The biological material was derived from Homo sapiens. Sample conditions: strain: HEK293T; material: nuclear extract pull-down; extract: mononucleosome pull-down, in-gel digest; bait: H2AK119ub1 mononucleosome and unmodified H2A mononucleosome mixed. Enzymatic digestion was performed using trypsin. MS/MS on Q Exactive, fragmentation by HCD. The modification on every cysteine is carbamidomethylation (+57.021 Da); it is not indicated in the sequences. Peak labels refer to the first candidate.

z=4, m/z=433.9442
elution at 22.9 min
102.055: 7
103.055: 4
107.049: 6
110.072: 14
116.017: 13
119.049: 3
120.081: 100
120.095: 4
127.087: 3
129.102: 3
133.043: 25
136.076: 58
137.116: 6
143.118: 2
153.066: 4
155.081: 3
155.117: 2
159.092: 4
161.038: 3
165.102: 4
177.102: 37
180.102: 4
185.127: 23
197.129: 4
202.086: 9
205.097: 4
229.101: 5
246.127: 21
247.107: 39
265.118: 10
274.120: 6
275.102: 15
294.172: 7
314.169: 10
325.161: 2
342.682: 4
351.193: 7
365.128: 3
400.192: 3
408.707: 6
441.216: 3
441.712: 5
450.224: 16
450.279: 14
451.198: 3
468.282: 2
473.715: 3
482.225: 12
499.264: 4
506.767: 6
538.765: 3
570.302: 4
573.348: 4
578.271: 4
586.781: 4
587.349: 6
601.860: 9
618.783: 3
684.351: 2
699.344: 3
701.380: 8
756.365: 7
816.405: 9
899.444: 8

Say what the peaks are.
185.127 y1+ +R(+10) | 314.169 y2+ +E | 450.279 y3+ +K(+8) | 294.172 y4++ +H | 701.380 y5+ +N | 351.193 y5++ | 816.405 y6+ +D | 408.707 y6++ | 482.225 y7++ +M(ox) | 538.765 y8++ +I | 618.783 y9++ +C | 684.351 y5-NH3+ | 342.682 y5-NH3++ | 400.192 y6-NH3++ | 899.444 y7-CH4SO+ | 450.224 y7-CH4SO++ | 473.715 y7-NH3++ | 506.767 y8-CH4SO++ | 586.781 y9-CH4SO++ | 275.102 b2-H2O+ | 102.055 a1+ | 265.118 a2+ | 177.102 GF-CO internal | 205.097 GF internal | 246.127 CI-CO internal | 274.120 CI internal | 365.128 GFC internal | 110.072 immonium H | 120.081 immonium F | 133.043 immonium C(cam) | 136.076 immonium Y

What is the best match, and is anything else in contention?
EYGFCIM(ox)DNHK(+8)ER(+10)
Estimated probability: 0.99
Other possibilities: none